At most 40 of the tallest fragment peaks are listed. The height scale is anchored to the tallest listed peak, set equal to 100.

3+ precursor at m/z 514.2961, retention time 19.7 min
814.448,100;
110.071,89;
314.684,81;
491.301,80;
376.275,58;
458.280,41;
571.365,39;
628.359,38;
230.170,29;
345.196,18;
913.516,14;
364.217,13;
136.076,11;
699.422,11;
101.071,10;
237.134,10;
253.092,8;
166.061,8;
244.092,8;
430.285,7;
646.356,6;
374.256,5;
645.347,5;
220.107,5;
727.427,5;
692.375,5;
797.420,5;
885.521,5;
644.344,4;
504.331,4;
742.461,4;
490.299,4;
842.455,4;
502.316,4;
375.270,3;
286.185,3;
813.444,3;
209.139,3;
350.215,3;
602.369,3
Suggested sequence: [TMT6plex]-DLLQDVHDK[TMT6plex]
Est. probability: 0.99
Monoisotopic mass: 1539.8663 Da
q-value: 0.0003
Source protein: Nucleoporin 205 (NUP205, E1BV83)
Residues: 1314-1322
Measured neutral mass: 1539.866 Da
Order taken from the database: none
Fragment ions:
imm Q 101.071
imm H 110.071
int(VH-28) 209.139
tag ion 230.170
int(VH) 237.134
int(QD) 244.092
int(HD) 253.092
y3^2+ 314.684
b1 345.196
y4^2+ 364.217
y1 376.275
a2 430.285
b2 458.280
y2 491.301
b3 571.365
y3 628.359
b4 699.422
y4 727.427
b5-17 797.420
b5 814.448
y5 842.455
a6 885.521
b6 913.516

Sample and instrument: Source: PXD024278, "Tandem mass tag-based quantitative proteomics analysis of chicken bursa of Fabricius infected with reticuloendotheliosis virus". The sample was obtained from Gallus gallus. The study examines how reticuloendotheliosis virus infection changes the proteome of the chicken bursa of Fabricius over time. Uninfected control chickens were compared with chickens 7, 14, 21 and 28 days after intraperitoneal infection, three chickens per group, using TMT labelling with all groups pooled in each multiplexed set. The sample was digested using trypsin. Acquisition details: instrument Q Exactive Plus, fragmentation HCD.